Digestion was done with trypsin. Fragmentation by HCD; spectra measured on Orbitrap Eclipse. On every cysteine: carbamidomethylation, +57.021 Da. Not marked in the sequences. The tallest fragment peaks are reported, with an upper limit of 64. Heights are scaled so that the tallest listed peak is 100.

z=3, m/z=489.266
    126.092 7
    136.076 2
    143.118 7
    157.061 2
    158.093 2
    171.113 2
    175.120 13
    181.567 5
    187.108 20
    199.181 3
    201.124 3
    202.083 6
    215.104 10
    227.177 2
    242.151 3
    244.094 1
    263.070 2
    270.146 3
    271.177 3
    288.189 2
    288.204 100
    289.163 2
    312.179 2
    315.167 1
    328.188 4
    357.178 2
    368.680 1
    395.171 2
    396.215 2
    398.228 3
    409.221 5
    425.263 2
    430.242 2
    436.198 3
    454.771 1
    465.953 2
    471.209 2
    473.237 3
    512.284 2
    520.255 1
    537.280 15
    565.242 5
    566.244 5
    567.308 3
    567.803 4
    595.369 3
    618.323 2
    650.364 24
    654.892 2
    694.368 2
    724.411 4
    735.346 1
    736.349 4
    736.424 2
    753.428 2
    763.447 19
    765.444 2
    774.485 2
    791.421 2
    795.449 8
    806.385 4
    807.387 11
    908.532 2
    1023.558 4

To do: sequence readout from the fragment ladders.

Given a precursor m/z of 489.266 and a charge of 3+, the neutral mass equals 1464.776 Da.

y series from the C-terminal end, starting value H2O + H+ (19.018):
y1 175.120: +156.102 = R
y2 312.179: +137.059 = H
y3 425.263: +113.084 = L/I
y ion 595.369: +170.106 = a gap (could be A + V, or G + L/I, in either order)
y ion 724.411: +129.042 = E
y ion 795.449: +71.038 = A
y ion 908.532: +113.083 = L/I
y ion 1023.558: +115.026 = D
Difference between MH+ and the last y ion: 442.23 = unidentified residues

b ladder, starting at 1.007 for a proton, read from the N-terminus:
b2 202.083: +201.076 = a gap (could be N + S, in either order)
b3 315.167: +113.084 = L/I

Between the cleavages of b 315.167 and y 1023.558, by the precursor mass: 128.07 = Q

Partial sequence: <201.076>LQDLAE<170.106>LHR. L stands for leucine or isoleucine, which have the same mass.

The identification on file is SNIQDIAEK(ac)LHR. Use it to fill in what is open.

SN weighs 201.075, for the gap of 201.076.
K(ac) weighs 170.106, for the gap of 170.106.
Total: 1464.768 Da calculated, 1464.776 Da from the precursor.

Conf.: 99%
Peaks accounted for:
- y1, 175.120
- y2, 312.179
- y3, 425.263
- y4, 595.369
- y5, 724.411
- y6, 795.449
- y6 2+, 398.228
- y7, 908.532
- y7 2+, 454.771
- y8, 1023.558
- y8 2+, 512.284
- b2, 202.083
- b3, 315.167
- y1-NH3, 158.093
- y9-H2O 2+, 567.308
- y9-NH3 2+, 567.803
- imm(K(ac)-NH3), 126.092
- imm(K(ac)), 143.118